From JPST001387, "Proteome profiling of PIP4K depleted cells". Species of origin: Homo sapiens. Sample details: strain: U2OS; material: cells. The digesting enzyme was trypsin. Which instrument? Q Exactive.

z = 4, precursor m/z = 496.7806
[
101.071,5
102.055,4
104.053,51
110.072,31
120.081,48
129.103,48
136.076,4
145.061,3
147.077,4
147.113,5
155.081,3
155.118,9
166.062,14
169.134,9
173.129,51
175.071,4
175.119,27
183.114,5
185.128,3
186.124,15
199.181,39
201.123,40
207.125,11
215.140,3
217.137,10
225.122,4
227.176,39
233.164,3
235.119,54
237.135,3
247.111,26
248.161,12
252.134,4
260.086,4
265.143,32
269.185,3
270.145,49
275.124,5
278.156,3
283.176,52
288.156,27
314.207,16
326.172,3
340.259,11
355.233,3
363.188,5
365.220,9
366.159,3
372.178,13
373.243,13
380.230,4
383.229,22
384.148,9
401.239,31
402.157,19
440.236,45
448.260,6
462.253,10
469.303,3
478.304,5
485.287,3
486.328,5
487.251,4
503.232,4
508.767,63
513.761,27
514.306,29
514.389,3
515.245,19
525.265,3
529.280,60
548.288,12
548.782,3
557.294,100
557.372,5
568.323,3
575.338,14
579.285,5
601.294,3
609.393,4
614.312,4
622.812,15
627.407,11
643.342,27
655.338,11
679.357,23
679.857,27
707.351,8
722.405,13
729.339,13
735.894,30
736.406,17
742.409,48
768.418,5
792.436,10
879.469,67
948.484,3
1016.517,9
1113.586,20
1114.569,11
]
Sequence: LSSLIILMPHHVEPLER (confidence 0.99)
Molecular formula: C90H150N24O24S | Calculated mass: 1983.0976 Da | Intensity explained: 62% | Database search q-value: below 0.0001 | Order taken from the database: L1-S2, E13-E16
Annotation: 175.119 y1+ | 643.342 y5+ | 742.409 y6+ | 879.469 y7+ | 440.236 y7++ | 1016.517 y8+ | 508.767 y8++ | 1113.586 y9+ | 557.294 y9++ | 622.812 y10++ | 679.357 y11++ | 735.894 y12++ | 792.436 y13++ | 201.123 b2+ | 288.156 b3+ | 401.239 b4+ | 627.407 b6+ | 548.288 y9-H2O++ | 548.782 y9-NH3++ | 183.114 b2-H2O+ | 270.145 b3-H2O+ | 383.229 b4-H2O+ | 609.393 b6-H2O+ | 173.129 a2+ | 373.243 a4+ | 147.077 int SS-CO | 175.071 int SS | 199.181 int LI-CO | 207.125 int PH-CO | 227.176 int LI | 235.119 int PH | 237.135 int HV | 275.124 int HH | 314.207 int SLI | 326.172 int VEP | 340.259 int LII | 366.159 int MPH | 372.178 int PHH | 102.055 E immonium | 104.053 M immonium | 110.072 H immonium | 679.857 y11++ iso1
Likely co-fragmented peptide: DLKPSNIFLVDTK [z=3] - 147.113 y1+ | 248.161 y2+ | 363.188 y3+ | 462.253 y4+ | 575.338 y5+ | 655.338 b6+ | 722.405 y6+